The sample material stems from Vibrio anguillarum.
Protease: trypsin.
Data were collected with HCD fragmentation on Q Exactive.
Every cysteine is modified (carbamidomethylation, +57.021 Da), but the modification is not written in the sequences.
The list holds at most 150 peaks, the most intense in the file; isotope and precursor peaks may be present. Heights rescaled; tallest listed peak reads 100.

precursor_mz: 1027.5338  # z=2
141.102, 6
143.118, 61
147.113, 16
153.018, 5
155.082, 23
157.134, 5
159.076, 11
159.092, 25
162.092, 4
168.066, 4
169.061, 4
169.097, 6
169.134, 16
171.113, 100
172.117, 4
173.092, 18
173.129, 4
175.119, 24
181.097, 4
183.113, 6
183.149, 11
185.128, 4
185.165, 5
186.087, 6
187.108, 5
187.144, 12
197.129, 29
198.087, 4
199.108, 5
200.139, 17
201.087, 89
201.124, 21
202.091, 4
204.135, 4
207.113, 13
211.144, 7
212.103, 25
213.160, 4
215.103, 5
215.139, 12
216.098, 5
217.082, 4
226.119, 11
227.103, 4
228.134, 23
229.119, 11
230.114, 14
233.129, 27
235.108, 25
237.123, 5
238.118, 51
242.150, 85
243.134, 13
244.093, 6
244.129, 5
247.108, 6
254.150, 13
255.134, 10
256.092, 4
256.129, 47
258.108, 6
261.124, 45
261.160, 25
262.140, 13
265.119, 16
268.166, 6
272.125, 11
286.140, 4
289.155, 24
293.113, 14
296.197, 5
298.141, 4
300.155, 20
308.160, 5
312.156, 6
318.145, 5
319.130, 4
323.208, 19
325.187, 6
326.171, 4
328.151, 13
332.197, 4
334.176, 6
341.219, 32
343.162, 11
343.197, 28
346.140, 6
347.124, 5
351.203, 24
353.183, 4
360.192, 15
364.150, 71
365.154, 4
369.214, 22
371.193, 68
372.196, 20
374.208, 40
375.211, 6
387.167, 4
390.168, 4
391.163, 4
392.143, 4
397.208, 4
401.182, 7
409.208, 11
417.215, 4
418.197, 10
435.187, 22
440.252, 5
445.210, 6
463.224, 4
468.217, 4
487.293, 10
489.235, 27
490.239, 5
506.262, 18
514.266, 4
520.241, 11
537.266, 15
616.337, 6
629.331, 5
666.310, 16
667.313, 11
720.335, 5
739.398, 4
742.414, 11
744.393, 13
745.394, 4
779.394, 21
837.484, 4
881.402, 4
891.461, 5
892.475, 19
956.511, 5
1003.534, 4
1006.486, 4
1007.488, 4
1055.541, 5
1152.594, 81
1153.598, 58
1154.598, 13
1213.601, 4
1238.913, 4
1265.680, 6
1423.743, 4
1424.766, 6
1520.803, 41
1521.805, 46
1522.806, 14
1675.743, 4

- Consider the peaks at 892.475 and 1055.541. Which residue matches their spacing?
  The residue matching the gap of 163.066 is tyrosine (Y), residue mass 163.063.

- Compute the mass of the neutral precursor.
  2053.053 Da, the result of (m/z minus 1.00728) times 2.

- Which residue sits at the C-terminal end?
  Lysine [K].

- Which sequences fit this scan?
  {"AVAEYPGTIPYILEQFDK": "99%"}

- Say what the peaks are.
  a2+	143.118
y1+	147.113
b2+	171.113
b2+ isotope	172.117
int PGT-H2O	238.118
b3+	242.150
y2-H2O+	244.129
int PGT	256.129
y2+	262.140
int VAE	300.155
int YPG	318.145
a4+	343.197
int AEY-H2O	346.140
b4-H2O+	353.183
int AEY	364.150
int AEY isotope	365.154
int PGTI	369.214
b4+	371.193
b4+ isotope	372.196
int IPY	374.208
int IPY isotope	375.211
int EYP	390.168
int QFD	391.163
y3+	409.208
int IPYI	487.293
y4-NH3+	520.241
y4+	537.266
int PYILE	616.337
int PGTIPY	629.331
y5+	666.310
y5+ isotope	667.313
int PYILEQ	744.393
int PYILEQ isotope	745.394
y6+	779.394
y7+	892.475
y8+	1055.541
y9+	1152.594
y9+ isotope	1153.598
y9+ 2nd isotope	1154.598
y10+	1265.680
y12+	1423.743
y13+	1520.803
y13+ isotope	1521.805
y13+ 2nd isotope	1522.806

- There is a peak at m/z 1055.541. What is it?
  m/z 1055.541 is identified as y8+, representing the last 8 residues (YILEQFDK), charge 1+.

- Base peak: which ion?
  Identity of m/z 171.113: b2+ - the first 2 residues (AV), charge 1+.